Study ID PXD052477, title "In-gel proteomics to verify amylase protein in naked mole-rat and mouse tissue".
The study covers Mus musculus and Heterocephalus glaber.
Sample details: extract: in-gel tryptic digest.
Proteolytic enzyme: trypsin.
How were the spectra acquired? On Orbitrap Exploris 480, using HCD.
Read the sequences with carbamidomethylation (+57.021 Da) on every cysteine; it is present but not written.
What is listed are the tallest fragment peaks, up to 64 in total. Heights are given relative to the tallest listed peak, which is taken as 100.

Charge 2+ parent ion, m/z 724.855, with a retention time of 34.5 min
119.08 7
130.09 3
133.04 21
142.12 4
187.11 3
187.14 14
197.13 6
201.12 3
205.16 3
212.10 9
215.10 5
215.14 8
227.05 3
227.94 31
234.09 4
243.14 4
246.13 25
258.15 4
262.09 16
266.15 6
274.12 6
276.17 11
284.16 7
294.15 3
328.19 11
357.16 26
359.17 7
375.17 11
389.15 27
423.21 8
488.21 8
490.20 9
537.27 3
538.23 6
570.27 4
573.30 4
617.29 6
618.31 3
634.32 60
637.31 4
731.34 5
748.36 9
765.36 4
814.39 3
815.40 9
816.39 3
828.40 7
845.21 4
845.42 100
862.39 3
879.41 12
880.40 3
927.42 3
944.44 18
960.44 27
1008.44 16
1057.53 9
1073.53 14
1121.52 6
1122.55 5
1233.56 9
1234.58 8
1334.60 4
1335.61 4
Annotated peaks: 276.17 (y2), 538.23 (y4), 637.31 (y5), 765.36 (y6), 879.41 (y7), 1008.44 (y8), 1121.52 (y9), 215.10 (b2), 328.19 (b3), 573.30 (y5-CH4SO), 815.40 (y7-CH4SO), 944.44 (y8-CH4SO), 1057.53 (y9-CH4SO), 187.11 (a2)
Assignment: VDILENQVM[Oxidation]DTR [90%]
Chemical formula: C59H101N17O23S; Bond coverage: 8 of 11; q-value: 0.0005; Species: Heterocephalus glaber; Measured neutral mass: 1447.695 Da; Order taken from the database: V1-D2, M9-D10, T11-R12
Probably co-isolated: ITCLDPNPNFEK (2+), giving 215.14 (b2), 375.17 (b3), 634.32 (y5), 748.36 (y6), 845.42 (y7), 960.44 (y8), 1073.53 (y9), 1233.56 (y10), 1334.60 (y11)